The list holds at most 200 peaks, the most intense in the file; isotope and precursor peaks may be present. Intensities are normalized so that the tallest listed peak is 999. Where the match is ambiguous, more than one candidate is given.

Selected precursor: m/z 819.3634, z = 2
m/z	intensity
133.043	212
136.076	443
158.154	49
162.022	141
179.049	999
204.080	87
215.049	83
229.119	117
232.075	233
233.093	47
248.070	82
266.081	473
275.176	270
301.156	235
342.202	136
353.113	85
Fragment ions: 179.049 -> y1; 266.081 -> y2; 353.113 -> y3; 232.075 -> b2; 248.070 -> y2-H2O; 204.080 -> a2; 229.119 -> int. LD; 342.202 -> int. LDL; 133.043 -> immonium C(cam); 136.076 -> immonium Y
Best candidate: AC[+57.0215]YSSVLDLLYSSC[+57.0215] (prob. 0.85)
Modified residues: carbamidomethylation on C2 and carbamidomethylation on C14
Theoretical neutral mass: 1636.7113 Da
Precursor mass error: +0.6 ppm
Cleavages seen: 4 of 13
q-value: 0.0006

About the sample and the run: The material is from Rattus norvegicus. Experimental condition: method: nanoLC-MS/MS, data-dependent acquisition, label-free. Protein digestion was performed with trypsin.